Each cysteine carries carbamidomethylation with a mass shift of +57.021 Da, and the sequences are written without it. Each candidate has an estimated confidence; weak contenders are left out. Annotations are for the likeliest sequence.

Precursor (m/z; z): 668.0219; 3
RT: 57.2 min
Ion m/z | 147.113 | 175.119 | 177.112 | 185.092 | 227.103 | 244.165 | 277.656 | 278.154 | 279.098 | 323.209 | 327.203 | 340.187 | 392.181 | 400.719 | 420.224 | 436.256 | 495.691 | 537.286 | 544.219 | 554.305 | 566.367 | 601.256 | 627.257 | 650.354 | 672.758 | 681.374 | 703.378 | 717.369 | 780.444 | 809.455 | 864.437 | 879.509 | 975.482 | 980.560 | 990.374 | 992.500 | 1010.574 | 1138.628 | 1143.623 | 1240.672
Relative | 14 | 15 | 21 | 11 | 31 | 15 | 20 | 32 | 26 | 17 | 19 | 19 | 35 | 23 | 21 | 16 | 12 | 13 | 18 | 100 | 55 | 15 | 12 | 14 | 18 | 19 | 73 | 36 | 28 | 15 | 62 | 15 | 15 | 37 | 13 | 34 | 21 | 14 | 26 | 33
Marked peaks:
y1	175.119
y5	554.305
y5(2+)	277.656
y6	717.369
y7	864.437
y8	992.500
b2	185.092
b8	703.378
b11	1010.574
b12	1138.628
int(PPGPA)	420.224
int(PPLQ)	436.256
ID: SPVPPGPAPPLQFYPQGPR
Confidence in the match: probable
Alternative assignments: -
PTMs: none
Calculated monoisotopic mass: 2001.0472 Da
Protein match: Amine oxidase [copper-containing] 3 (AOC3, Q16853)
Protein positions: 304-322
Neutral mass: 2001.044 Da
Stretches of unproven order: S1-P2, V3-A8, P9-L11, P15-P18

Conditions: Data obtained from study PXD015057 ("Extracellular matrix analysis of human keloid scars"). The sample was taken from Homo sapiens. The sample: material: dermis (de-epithelialized skin); extract: 0.5 M sodium chloride (loosely bound ECM fraction). Enzyme used for proteolysis: trypsin. For these measurements the instrument was Q Exactive.